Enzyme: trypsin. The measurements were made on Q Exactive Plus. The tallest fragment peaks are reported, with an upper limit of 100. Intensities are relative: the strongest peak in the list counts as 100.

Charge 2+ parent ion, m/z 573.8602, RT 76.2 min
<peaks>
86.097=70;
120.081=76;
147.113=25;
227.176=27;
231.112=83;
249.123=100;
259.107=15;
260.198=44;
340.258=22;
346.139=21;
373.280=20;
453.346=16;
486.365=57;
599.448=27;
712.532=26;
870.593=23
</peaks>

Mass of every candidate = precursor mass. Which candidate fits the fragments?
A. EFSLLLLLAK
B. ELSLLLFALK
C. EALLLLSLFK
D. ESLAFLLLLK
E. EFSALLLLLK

E, that is, EFSALLLLLK. Matched b and y ions: 2 for A, 2 for B, 1 for C, 5 for D and 7 for E.

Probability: 99%
Labelled peaks:
- imm(L/I), 86.097
- imm(F), 120.081
- y1+, 147.113
- int(LL), 227.176
- a2+, 249.123
- b2-H2O+, 259.107
- y2+, 260.198
- int(LLL), 340.258
- b3-H2O+, 346.139
- y3+, 373.280
- int(LLLL), 453.346
- y4+, 486.365
- y5+, 599.448
- y6+, 712.532
- y8+, 870.593